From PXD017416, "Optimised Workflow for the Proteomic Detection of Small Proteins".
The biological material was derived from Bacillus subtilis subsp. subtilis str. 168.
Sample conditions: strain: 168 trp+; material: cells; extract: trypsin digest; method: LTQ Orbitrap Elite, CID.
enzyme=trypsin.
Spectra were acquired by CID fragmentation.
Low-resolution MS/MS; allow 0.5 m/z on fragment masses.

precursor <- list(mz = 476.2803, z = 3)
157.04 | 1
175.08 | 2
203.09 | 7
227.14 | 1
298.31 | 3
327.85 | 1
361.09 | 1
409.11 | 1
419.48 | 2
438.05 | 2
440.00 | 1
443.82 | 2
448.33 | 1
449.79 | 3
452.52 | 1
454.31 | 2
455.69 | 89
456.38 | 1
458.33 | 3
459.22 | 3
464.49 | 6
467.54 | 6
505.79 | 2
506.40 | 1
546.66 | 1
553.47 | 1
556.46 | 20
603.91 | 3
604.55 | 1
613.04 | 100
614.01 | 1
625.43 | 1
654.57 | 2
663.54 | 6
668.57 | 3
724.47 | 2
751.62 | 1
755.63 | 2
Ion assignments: y3 +LH[+57.0215]K at 454.31, y9^2 at 505.79, y10^2 +T at 556.46, y11^2 +L at 613.04, y12^2 +T at 663.54, b2 +TT at 203.09, b9^2 at 438.05, y11-H2O^2 at 603.91, b3-H2O at 298.31, a2 at 175.08
Leading candidate: TTLTAAITTVLH[+57.0215]K
Confidence in the match: 0.70
Runners-up: n/a
Precursor neutral mass: 1425.819 Da